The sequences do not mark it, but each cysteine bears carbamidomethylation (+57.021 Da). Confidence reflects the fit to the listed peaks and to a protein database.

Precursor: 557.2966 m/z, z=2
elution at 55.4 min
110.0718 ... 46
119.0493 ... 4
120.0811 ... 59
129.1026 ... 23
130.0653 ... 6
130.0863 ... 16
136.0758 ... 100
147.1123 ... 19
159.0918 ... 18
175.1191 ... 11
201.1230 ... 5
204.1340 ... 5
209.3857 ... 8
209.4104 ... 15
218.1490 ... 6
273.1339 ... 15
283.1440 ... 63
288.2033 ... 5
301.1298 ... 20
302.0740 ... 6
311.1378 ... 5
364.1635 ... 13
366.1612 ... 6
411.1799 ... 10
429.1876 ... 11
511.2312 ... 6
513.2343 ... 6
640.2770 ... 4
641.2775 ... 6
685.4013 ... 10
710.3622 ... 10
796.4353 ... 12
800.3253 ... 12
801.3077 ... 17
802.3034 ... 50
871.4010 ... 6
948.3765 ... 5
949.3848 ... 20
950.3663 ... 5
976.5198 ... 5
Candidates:
#1 HYQPLAWAK, probability 0.99
Mods: none; Monoisotopic mass: 1112.5767 Da; Matched intensity: 49%; Bond coverage: 6 of 8; Stretches of unproven order: P4-A6
Marked peaks:
136.0758: immonium Y
110.0718: immonium H
129.1026: y1-H2O
301.1298: b2
147.1123: y1
159.0918: immonium W
130.0863: y1-NH3
273.1339: a2
796.4353: y7-NH3
429.1876: b3
685.4013: y6
710.3622: b6
411.1799: b3-H2O
218.1490: y2
976.5198: y8
201.1230: y2-NH3

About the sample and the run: Species: Arabidopsis thaliana. Atlas of the proteome and phosphoproteome of 30 tissues of Arabidopsis thaliana Col-0, with protein complex profiling by size-exclusion chromatography in leaf, flower and root, and a seed protein chase experiment with cycloheximide or MG132 over 8 to 24 h. Each sample was deeply fractionated offline, so runs are fractions of samples. Sample conditions: strain: Columbia-0; genotype: wild type. Proteolysis: trypsin. Instrument used: Q Exactive HF. Fragmentation used: HCD.